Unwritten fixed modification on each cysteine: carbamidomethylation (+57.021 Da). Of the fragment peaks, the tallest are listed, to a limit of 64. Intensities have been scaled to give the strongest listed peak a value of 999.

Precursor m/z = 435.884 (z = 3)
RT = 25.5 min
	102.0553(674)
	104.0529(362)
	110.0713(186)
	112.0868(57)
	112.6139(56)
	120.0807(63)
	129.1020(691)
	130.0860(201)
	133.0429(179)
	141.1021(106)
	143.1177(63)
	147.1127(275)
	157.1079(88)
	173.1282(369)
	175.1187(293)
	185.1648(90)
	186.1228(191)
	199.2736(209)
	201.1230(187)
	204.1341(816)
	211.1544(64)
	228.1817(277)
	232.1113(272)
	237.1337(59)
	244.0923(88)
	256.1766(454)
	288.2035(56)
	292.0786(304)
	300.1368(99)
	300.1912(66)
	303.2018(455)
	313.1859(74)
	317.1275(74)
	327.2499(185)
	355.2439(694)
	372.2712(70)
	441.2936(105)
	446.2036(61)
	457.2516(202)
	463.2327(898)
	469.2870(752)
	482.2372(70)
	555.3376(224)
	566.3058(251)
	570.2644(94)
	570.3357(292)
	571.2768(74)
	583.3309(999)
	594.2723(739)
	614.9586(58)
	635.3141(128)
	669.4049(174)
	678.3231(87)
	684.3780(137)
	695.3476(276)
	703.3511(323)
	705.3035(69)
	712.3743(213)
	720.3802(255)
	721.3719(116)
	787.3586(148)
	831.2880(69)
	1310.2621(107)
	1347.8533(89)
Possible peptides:
- RVVNNEMCVGK, 0.99
Modifications: only the fixed ones
Matched intensity: 70%
Bonds covered: 9 of 10
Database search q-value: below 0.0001
Source protein: DUF3421 domain-containing protein (G4V6M3)
Location: 117-127
Fragment annotation:
  102.0553 E immonium
  104.0529 M immonium
  112.0868 R-NH3 immonium
  120.0807 b2-NH3 2+
  129.1020 y1-H2O
  130.0860 y1-NH3
  133.0429 C(cam) immonium
  147.1127 y1
  186.1228 y2-H2O
  204.1341 y2
  228.1817 a2
  244.0923 int(NE)
  256.1766 b2
  292.0786 int(MC)
  303.2018 y3
  313.1859 int(VVN)
  317.1275 int(CVG)
  327.2499 a3
  355.2439 b3
  441.2936 a4
  446.2036 y4-NH3
  463.2327 y4
  469.2870 b4
  555.3376 a5
  566.3058 b5-NH3
  583.3309 b5
  594.2723 y5
  684.3780 a6
  695.3476 b6-NH3
  705.3035 y6-H2O
  712.3743 b6

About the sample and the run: The biological source of the sample is Schistosoma mansoni. The sample: material: esophageal fragment of adult worm; time: adult, 45 days after mouse infection. Enzyme: trypsin. Instrument for these spectra: Q Exactive HF.